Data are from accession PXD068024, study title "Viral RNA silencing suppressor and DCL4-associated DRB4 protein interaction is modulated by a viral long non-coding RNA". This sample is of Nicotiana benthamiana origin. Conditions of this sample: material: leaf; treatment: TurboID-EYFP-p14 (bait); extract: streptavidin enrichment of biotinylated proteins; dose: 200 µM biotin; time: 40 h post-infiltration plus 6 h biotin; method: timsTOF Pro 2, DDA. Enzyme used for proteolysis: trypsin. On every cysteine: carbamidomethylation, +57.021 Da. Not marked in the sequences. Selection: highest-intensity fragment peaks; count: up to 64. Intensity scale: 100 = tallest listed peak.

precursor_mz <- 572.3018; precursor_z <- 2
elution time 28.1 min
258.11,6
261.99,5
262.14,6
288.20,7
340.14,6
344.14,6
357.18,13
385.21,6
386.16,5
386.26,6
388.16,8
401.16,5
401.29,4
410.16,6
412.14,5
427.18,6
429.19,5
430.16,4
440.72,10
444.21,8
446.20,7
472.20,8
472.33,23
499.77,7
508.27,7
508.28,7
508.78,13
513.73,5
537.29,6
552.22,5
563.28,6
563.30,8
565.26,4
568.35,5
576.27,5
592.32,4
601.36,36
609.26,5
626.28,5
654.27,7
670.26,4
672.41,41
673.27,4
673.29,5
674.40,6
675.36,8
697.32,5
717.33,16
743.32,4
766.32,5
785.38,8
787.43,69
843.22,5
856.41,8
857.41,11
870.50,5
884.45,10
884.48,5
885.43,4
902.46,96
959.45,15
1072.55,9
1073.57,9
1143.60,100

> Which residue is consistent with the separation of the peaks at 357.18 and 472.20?
They sit 115.02 apart, and that matches aspartate (D) (residue mass 115.03).

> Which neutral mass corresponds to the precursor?
It is 1142.589 Da, since (m/z − 1.00728) × 2 gives that value.

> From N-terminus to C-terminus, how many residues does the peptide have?
Length: 11 residues.

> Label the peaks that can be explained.
y2 +IR at 288.20, y3 +L at 401.29, y4 +A at 472.33, y5 +E at 601.36, y6 +A at 672.41, y7 +D at 787.43, y8 +D at 902.46, y9++ +L at 508.27, y10 +G at 1072.55, b4 at 357.18, b5 +D at 472.20, b8 +AEA at 743.32, b9 +L at 856.41, y7-H2O++ at 385.21, y8-H2O at 884.45, y8-NH3 at 885.43, y9-NH3++ at 499.77, b7-H2O at 654.27, parent-H2O++ at 563.30, parent at 1143.60

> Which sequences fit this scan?
AGLDDAEALIR
Match confidence: almost certain, 99%

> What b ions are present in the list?
b4, b5, b8 and b9.